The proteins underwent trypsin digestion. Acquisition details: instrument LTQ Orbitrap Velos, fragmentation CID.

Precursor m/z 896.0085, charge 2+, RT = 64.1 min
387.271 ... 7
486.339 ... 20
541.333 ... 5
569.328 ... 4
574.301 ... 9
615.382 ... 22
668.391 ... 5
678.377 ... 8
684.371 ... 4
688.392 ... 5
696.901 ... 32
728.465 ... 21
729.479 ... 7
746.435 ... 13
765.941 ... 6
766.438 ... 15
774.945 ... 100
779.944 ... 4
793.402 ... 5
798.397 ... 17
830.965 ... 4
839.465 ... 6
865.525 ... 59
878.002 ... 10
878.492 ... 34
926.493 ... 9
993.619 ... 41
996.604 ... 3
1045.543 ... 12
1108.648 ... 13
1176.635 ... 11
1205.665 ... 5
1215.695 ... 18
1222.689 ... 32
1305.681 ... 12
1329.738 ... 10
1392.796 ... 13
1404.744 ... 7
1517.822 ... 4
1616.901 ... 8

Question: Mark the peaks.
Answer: y3 387.271; y4 486.339; a6 541.333; b6 569.328; y5 615.382; y11++ 668.391; y12-NH3++ 688.392; y12++ 696.901; y6 728.465; y13++ 746.435; y14-H2O++ 765.941; y14-NH3++ 766.438; y14++ 774.945; b8 798.397; y15++ 839.465; y7 865.525; b9 926.493; y8 993.619; b10-H2O 1045.543; y9 1108.648; b11 1176.635; y10-NH3 1205.665; y10 1222.689; b12 1305.681; y12 1392.796; b13 1404.744; b14 1517.822; b15 1616.901

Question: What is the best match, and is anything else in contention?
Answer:
#1 LQ(+0.98)GVGINDKHIEVIVR 99%

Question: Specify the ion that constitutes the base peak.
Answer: The annotation at m/z 774.945 is y14++, which stands for the last 14 residues (GVGINDKHIEVIVR), charge 2+.